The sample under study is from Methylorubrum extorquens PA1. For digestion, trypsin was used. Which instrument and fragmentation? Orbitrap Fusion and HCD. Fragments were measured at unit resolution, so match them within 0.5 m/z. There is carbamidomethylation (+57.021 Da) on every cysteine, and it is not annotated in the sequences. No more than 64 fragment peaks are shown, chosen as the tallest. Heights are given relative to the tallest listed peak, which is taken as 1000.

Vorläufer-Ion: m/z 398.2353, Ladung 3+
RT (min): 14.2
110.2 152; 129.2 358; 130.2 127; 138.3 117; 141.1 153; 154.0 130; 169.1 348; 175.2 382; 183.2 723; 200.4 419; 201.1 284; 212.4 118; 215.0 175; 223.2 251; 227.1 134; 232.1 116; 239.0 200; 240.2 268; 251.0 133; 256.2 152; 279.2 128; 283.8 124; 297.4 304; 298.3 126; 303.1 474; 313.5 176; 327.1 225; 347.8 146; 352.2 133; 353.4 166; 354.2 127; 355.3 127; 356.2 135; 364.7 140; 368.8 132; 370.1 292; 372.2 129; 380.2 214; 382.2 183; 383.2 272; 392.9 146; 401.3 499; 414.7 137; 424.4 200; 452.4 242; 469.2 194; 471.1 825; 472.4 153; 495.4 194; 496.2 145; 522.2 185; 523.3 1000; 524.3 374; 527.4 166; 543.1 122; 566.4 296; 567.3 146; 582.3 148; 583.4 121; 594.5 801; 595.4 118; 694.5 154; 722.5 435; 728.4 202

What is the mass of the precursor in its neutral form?
1191.684 Da; that is (m/z − 1.00728) times 3.

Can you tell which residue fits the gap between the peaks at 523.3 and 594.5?
The separation is 71.2, consistent with alanine (A) at residue mass 71.0.

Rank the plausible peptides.
VRPVAAQAPAGR
Reliability: confident
Close rivals: n/a

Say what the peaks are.
b5	523.3
y5	471.1
b6	594.5
y3	303.1
b7	722.5
y1	175.2
b5 13C	524.3
b4	452.4
y4-H2O	382.2
b2	256.2
b6 13C	595.4
y2	232.1

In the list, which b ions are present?
b2, b4, b5, b6 and b7.